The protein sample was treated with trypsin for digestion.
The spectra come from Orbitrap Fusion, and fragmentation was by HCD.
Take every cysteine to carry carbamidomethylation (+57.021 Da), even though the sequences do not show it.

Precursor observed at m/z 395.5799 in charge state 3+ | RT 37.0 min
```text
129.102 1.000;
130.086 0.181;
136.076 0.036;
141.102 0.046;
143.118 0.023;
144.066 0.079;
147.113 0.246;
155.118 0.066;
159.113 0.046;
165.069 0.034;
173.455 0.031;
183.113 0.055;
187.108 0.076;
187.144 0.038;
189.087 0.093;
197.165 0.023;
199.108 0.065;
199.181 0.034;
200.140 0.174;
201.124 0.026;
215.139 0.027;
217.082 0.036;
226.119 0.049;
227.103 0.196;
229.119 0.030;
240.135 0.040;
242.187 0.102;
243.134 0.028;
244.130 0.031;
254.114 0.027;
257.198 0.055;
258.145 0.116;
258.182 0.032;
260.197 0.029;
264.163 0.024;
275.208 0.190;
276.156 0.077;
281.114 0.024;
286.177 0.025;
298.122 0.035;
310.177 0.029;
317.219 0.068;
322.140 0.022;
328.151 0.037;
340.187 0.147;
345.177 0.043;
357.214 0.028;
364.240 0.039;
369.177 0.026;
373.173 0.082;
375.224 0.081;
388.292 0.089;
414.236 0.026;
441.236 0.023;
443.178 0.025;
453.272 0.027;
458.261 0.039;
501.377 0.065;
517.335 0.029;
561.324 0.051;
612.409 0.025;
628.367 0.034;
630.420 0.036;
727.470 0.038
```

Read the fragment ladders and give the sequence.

Given a precursor m/z of 395.5799 and a charge of 3+, the neutral mass equals 1183.718 Da.

y ions in order from the C-terminus, measured from water plus a proton (19.018):
y1 147.113: +128.095 = K
y2 275.208: +128.095 = K
y3 388.292: +113.084 = L/I
y4 501.377: +113.085 = L/I
y5 630.420: +129.043 = E
y6 727.470: +97.050 = P
End of the y ladder to MH+: 457.26 = unidentified residues

The b series goes from the N-terminus, and its starting value is a proton (1.007):
b2 242.187: +241.180 = tentatively K + L/I, order unknown
b3 357.214: +115.027 = D
b4 458.261: +101.047 = T

Partial sequence: (241.180 Da)DTPELLKK. L stands for leucine or isoleucine, which have the same mass.

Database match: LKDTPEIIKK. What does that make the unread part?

LK accounts for the 241.180 gap (calc. 241.179).
Peptide mass: 1183.718 Da (calculated).

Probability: 99%
Annotated peaks:
* 129.102 = y1-H2O
* 130.086 = y1-NH3
* 147.113 = y1
* 242.187 = b2
* 257.198 = y2-H2O
* 258.182 = y2-NH3
* 275.208 = y2
* 328.151 = TPE internal
* 340.187 = b3-NH3
* 345.177 = KDT internal
* 357.214 = b3
* 364.240 = y6^2
* 388.292 = y3
* 441.236 = b4-NH3
* 443.178 = DTPE internal
* 453.272 = PEII internal
* 458.261 = b4
* 501.377 = y4
* 612.409 = y5-H2O
* 630.420 = y5
* 727.470 = y6